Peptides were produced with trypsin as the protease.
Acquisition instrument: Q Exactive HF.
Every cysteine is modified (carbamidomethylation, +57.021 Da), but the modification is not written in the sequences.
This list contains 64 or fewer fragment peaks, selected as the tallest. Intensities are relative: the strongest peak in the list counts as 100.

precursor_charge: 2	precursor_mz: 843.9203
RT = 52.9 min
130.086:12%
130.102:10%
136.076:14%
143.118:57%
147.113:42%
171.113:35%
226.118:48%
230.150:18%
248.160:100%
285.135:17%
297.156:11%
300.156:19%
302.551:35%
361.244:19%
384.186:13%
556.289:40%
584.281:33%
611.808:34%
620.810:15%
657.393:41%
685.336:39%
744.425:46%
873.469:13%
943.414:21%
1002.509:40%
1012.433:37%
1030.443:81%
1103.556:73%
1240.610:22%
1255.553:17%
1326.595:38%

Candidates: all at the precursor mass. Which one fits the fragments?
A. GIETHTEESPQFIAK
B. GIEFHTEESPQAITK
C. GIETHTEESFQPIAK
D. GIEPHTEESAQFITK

(B)

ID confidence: 99%
What each peak is: 147.113 y1; 248.160 y2; 361.244 y3; 657.393 y6; 744.425 y7; 873.469 y8; 1002.509 y9; 1103.556 y10; 1240.610 y11; 620.810 y11^2; 171.113 b2; 300.156 b3; 584.281 b5; 685.336 b6; 943.414 b8; 1030.443 b9; 1255.553 b11; 1326.595 b12; 130.086 y1-NH3; 230.150 y2-H2O; 611.808 y11-H2O^2; 1012.433 b9-H2O; 143.118 a2; 556.289 a5; 226.118 internal PQ; 285.135 internal FH; 297.156 internal PQA; 384.186 internal SPQA